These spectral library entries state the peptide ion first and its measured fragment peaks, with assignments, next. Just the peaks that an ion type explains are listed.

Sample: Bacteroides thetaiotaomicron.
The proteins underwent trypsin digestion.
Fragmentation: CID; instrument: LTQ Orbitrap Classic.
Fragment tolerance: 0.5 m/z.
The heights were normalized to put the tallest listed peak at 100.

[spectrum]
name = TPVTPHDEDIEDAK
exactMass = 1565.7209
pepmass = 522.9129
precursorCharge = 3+
m/z       int       annotation
-----------------------------
199.09    5         b2
218.20    17        y2
298.28    4         b3
317.46    2         b6²⁺
374.76    3         b7²⁺
399.32    2         b4
439.35    3         b8²⁺
489.50    72        y13³⁺
497.06    7         b9²⁺
536.48    12        y9²⁺
553.49    6         b10²⁺
575.52    5         y5
576.45    2         y5+i
585.05    30        y10²⁺
617.86    3         b11²⁺
635.58    19        y11²⁺
666.58    13        b12-H2O²⁺
675.61    100       b12²⁺
685.10    47        y12²⁺
690.37    4         y6
733.41    11        y13²⁺
819.38    3         y7
934.46    4         y8
1168.57   2         y10
Est. probability: 0.99

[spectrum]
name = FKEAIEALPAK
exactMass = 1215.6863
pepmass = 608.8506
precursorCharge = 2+
m/z       int       annotation
-----------------------------
218.21    3         y2
259.26    3         b2-NH3
276.19    22        b2
297.26    3         y3-H2O
315.27    33        y3
387.40    3         b3-H2O
405.29    24        b3
406.30    5         b3+i
428.36    13        y4
476.32    12        b4
499.43    12        y5
535.43    13        y10²⁺
589.43    20        b5
599.68    32        prec-H2O²⁺
628.44    26        y6
629.47    6         y6+i
718.42    8         b6
719.46    3         b6+i
741.44    24        y7
742.50    5         y7+i
789.44    13        b7
790.62    3         b7+i
812.49    34        y8
813.67    9         y8+i
902.53    43        b8
903.62    15        b8+i
923.61    8         y9-H2O
941.53    100       y9
942.63    32        y9+i
1070.67   9         b10
1071.77   3         b10+i
Est. probability: 0.99

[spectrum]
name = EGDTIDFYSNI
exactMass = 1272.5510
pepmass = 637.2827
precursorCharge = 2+
m/z       int       annotation
-----------------------------
246.15    4         y2
333.19    30        y3
496.23    52        y4
498.21    20        b5-H2O
516.32    38        b5
613.19    12        b6-H2O
614.11    5         b6-H2O+i
625.40    9         y5-H2O
740.32    6         y6-H2O
758.29    59        y6
760.24    20        b7-H2O
778.43    100       b7
853.46    6         y7-H2O
871.44    4         y7
923.34    15        b8-H2O
941.31    94        b8
1010.27   6         b9-H2O
1028.49   13        b9
1069.51   13        y9-H2O
1070.70   8         y9-H2O+i
1124.55   5         b10-H2O
1142.41   24        b10
Est. probability: 0.99

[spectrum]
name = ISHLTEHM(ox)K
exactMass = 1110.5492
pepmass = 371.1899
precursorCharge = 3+
m/z       int       annotation
-----------------------------
147.16    2         y1
201.13    6         b2
294.27    2         y2
304.72    20        y7³⁺
431.34    3         y3
456.58    54        y7²⁺
491.08    19        y8-H2O²⁺ or y8-NH3²⁺
500.10    100       y8²⁺
661.34    3         y5
Est. probability: 0.99